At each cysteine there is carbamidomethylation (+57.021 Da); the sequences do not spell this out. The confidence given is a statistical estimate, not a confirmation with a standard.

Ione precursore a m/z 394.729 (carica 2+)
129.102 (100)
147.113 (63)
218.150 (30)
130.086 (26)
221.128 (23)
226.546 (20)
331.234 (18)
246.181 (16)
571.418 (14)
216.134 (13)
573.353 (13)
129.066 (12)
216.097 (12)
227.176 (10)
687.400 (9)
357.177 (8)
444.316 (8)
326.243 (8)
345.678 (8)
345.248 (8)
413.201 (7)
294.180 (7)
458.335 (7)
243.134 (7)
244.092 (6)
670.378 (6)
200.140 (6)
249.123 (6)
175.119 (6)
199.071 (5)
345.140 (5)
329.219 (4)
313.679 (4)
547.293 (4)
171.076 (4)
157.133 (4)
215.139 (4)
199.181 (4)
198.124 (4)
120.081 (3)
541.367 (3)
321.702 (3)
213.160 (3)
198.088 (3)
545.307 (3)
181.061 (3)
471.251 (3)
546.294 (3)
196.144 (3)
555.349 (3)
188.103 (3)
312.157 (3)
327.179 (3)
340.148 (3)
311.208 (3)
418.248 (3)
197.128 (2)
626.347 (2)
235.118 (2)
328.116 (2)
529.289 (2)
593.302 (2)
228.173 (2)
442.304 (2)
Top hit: TNEIIAK
ID confidence: 0.99
Also possible: -
Mods: none
Molecular formula: C34H61N9O12
Protein match: Nucleoid-associated protein Ferpe_1091 (Ferpe_1091, H9UCF3)
Taxon: Fervidobacterium pennivorans
Observed mass: 787.443 Da
Residues whose order the peaks leave open: none
What each peak is: y1-H2O 129.102, y1-NH3 130.086, y1 147.113, a2 188.103, b2-H2O 198.088, b2-NH3 199.071, y2-H2O 200.140, b2 216.097, y2 218.150, b3-NH3 328.116, y3 331.234, b3 345.140, int(NEI) 357.177, y4 444.316, y5-H2O 555.349, y5 573.353, y6-NH3 670.378, y6 687.400
Apparently also in the isolation window: SKIIVVK, 2+, precursor 393.78. Ions: b2 216.134, y2 246.181, b3 329.219, y3 345.248, b4 442.304, y4 458.335, b5 541.367, y5 571.418

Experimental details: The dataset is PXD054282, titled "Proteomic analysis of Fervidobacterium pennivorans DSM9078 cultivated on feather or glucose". Species sampled: Fervidobacterium pennivorans DSM 9078. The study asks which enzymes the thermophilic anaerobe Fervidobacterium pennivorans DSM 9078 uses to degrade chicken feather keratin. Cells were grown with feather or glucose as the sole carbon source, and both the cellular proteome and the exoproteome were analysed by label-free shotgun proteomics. Sample details: strain: DSM 9078; genome: CP003260. The proteins underwent trypsin digestion. Spectrometer: Orbitrap Exploris 480.